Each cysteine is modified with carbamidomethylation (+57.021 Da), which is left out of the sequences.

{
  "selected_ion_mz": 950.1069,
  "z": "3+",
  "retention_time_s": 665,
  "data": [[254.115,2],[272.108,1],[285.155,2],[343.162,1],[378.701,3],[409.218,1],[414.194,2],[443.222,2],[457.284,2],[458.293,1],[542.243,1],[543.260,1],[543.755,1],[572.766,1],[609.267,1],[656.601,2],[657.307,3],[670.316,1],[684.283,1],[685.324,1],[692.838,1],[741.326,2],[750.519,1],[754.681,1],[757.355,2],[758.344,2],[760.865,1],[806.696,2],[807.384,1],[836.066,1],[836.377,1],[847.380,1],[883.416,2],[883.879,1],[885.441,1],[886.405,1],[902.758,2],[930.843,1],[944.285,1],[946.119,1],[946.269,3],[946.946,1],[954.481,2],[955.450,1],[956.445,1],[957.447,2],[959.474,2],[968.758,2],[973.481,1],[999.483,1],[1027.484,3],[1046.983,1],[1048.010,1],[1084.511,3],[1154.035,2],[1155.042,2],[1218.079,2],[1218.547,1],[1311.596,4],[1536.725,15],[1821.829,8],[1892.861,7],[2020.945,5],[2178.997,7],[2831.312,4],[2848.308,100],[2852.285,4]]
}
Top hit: AAEAAQQSAGAAGPMPGAPAEEEPSDGPRK 90%
Formula: C117H186N36O45S
Monoisotopic mass: 2847.3093 Da
Precursor error: -3.7 ppm
Share of listed intensity explained: 72%
Bonds covered: 14 of 29
Protein's organism: Akkermansia muciniphila
Order taken from the database: A1-A4, G10-A11, P14-M15, P16-A18, P19-E22, P24-D26, G27-K30
Annotation: 457.284 is y4 | 378.701 is y7(2+) | 885.441 is y8 | 443.222 is y8(2+) | 1311.596 is y12 | 1536.725 is y15 | 1821.829 is y18 | 1892.861 is y19 | 946.946 is y19(2+) | 2020.945 is y21 | 2178.997 is y23 | 1154.035 is y24(2+) | 1218.079 is y25(2+) | 343.162 is b4 | 414.194 is b5 | 670.316 is b7 | 757.355 is b8 | 956.445 is b11 | 1027.484 is b12 | 1084.511 is b13 | 254.115 is b3-H2O | 999.483 is a12 | 2848.308 is p

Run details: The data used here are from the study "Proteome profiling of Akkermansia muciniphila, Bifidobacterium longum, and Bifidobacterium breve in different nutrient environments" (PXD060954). Origin (species): Akkermansia muciniphila ATCC BAA-835. Conditions of this sample: strain: ATCC BAA-835; treatment: monoculture; medium: BHI base medium; material: cell pellet; time: 24 h. The enzyme used for digestion was trypsin. Data were collected on timsTOF Pro.